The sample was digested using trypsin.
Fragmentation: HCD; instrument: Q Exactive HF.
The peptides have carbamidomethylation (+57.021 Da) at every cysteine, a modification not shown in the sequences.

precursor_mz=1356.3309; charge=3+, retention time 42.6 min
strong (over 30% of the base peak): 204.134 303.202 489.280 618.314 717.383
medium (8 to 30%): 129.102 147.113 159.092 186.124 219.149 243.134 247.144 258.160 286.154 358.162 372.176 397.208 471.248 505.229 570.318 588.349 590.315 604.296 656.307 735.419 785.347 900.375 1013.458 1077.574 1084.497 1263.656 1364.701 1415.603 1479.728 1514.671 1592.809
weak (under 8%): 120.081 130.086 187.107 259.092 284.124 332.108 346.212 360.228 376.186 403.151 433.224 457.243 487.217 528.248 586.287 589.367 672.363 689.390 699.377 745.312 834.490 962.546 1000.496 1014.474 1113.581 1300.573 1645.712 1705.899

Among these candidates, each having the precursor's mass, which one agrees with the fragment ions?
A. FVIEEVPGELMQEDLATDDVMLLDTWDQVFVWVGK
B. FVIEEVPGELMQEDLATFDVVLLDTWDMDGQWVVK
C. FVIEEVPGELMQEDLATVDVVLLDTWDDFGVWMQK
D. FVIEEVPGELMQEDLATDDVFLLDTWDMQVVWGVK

A, sequence FVIEEVPGELMQEDLATDDVMLLDTWDQVFVWVGK. Matched b and y ions stand at 19 for A, 8 for B, 9 for C and 10 for D.

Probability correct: 0.99
Labelled peaks: 120.081 immonium F; 129.102 y1-18; 130.086 y1-17; 147.113 y1; 159.092 immonium W; 186.124 y2-18; 187.107 y2-17; 204.134 y2; 219.149 a2; 243.134 int. IE; 247.144 b2; 258.160 int. VW-28; 259.092 int. EE; 284.124 int. PGE; 286.154 int. VW; 303.202 y3; 332.108 int. TDD; 346.212 int. VFV; 358.162 int. EEV; 360.228 b3; 372.176 int. IEE; 397.208 int. PGEL; 433.224 int. FVW; 471.248 int. VIEE; 528.248 int. PGELM; 588.349 y5; 590.315 a5; 618.314 b5; 656.307 int. PGELMQ; 689.390 a6; 699.377 b6-18; 717.383 b6; 735.419 y6; 834.490 y7; 962.546 y8; 1000.496 b9; 1077.574 y9; 1113.581 b10; 1263.656 y10; 1364.701 y11; 1479.728 y12; 1592.809 y13; 1705.899 y14